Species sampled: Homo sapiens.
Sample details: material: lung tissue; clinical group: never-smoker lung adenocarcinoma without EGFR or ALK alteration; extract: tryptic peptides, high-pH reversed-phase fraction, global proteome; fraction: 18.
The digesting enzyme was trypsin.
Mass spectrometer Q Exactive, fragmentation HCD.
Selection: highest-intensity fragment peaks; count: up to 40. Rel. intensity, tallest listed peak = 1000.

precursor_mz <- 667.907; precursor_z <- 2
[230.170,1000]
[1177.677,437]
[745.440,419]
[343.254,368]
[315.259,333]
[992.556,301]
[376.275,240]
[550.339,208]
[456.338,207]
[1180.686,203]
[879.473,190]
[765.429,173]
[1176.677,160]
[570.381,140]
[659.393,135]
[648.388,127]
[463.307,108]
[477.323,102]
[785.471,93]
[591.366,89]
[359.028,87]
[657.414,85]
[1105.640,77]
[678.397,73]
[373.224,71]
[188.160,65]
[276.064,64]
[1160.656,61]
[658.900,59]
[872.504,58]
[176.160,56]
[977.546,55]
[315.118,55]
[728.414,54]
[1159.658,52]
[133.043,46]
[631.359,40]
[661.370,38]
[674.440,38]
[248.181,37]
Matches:
- [TMT6plex]-ILNSQSSK[TMT6plex] (high)
Modified residues: a TMT 6/10/11-plex tag on the N-terminus and a TMT 6/10/11-plex tag on K8
Calculated monoisotopic mass: 1333.7971 Da
Bonds covered: 7 of 7
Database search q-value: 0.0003
Residues the ladder does not order: none
Peak identities: tag ion (230.170), a1 (315.259), b1 (343.254), y1 (376.275), b2 (456.338), y2 (463.307), y3 (550.339), b3 (570.381), b4 (657.414), parent-H2O++ (658.900), parent-NH3++ (659.393), y4-NH3 (661.370), y4 (678.397), y5 (765.429), b5 (785.471), b6 (872.504), y6 (879.473), y7 (992.556)